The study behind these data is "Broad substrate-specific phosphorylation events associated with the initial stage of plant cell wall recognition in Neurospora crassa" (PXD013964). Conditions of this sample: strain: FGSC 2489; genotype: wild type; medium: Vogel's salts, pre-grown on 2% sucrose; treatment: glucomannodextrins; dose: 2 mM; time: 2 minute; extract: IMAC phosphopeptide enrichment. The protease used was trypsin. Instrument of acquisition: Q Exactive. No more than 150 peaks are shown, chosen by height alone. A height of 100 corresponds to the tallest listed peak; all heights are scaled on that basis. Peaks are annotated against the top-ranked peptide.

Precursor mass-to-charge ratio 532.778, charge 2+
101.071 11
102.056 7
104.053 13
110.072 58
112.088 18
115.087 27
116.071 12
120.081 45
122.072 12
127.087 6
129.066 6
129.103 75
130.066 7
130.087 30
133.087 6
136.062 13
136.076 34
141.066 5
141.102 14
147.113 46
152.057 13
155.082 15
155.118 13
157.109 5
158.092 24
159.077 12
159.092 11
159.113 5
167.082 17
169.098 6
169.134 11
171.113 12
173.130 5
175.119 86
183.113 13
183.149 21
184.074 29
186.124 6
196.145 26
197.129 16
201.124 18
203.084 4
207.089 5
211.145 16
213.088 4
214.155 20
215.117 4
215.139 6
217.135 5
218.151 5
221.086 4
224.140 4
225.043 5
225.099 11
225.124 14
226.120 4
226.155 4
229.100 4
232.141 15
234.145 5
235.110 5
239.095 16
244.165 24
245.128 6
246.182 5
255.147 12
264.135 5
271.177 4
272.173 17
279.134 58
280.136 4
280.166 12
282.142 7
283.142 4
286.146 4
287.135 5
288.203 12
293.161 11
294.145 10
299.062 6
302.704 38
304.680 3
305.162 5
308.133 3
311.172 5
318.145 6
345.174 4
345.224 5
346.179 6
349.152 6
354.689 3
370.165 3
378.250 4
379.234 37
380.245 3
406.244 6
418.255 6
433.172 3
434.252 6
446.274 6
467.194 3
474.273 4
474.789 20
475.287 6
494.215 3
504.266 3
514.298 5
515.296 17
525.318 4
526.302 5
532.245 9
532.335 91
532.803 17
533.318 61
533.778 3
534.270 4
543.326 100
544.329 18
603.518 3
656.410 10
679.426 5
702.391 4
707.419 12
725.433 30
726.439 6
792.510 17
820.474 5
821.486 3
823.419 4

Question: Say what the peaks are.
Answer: 101.071 is a1 | 112.088 is imm. R-NH3 | 157.109 is y1-H2O | 158.092 is y1-NH3 | 175.119 is y1 | 214.155 is a2 | 215.117 is y2-NH3 | 224.140 is b2-H2O | 225.124 is b2-NH3 | 232.141 is y2 | 311.172 is b3-H3PO4 | 345.224 is y3 | 446.274 is y4 | 525.318 is y5-H2O | 526.302 is y5-NH3 | 543.326 is y5 | 544.329 is y5 M+1 | 656.410 is y6 | 725.433 is y7-H3PO4 | 726.439 is y7-H3PO4 M+1

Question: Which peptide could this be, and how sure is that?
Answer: QLS(+79.97)LPTLGR
Confidence: firm

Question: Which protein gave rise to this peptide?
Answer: Uncharacterized protein (NCU09032, Q7S2U3), residues 733 to 741.

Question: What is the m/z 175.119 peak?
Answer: Ion: y1. m/z: 175.119. Corresponds to the last residue (R), charge 1+.